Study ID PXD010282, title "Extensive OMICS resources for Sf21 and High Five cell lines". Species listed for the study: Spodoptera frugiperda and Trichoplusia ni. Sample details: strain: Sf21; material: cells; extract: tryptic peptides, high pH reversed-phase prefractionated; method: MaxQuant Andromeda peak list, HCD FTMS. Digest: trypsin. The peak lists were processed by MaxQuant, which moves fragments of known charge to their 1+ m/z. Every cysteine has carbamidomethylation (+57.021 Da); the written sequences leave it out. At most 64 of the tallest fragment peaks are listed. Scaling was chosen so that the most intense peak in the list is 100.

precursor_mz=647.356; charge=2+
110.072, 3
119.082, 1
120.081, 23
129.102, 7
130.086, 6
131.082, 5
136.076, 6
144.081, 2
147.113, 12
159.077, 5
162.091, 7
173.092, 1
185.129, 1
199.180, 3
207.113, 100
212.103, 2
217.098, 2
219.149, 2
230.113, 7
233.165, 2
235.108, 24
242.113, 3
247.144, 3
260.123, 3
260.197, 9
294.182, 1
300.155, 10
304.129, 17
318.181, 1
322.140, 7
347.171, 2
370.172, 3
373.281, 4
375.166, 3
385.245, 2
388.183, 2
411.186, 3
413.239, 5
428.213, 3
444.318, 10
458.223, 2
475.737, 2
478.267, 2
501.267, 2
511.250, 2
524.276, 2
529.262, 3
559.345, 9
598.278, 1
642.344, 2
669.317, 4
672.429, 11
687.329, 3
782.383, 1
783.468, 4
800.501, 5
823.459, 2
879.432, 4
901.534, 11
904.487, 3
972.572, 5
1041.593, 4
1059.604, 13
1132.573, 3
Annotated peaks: 207.113 -> a2; 235.108 -> b2; 120.081 -> imm. F; 304.129 -> b3-H2O; 1059.604 -> y10; 147.113 -> y1; 672.429 -> y6; 901.534 -> y8; 300.155 -> int IDA; 444.318 -> y4; 559.345 -> y5; 260.197 -> y2; 230.113 -> int TQ; 129.102 -> y1-H2O; 322.140 -> b3; 130.086 -> y1-NH3; 413.239 -> int IDAL; 131.082 -> int SA-CO; 159.077 -> int SA; 972.572 -> y9; 373.281 -> y3; 783.468 -> y7-NH3; 1041.593 -> y10-H2O; 375.166 -> b4-H2O; 260.123 -> int SAT; 428.213 -> int QIDA; 242.113 -> int SAT-H2O; 212.103 -> int TQ-H2O; 217.098 -> b2-H2O; 458.223 -> int TQID; 388.183 -> int SATQ; 185.129 -> int AL; 173.092 -> int AT
Top hit: SFSATQIDALLK
Probability correct: 0.99
Bonds covered: 9 of 11 | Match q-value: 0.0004 | Residues whose order the peaks leave open: S1-F2, T5-Q6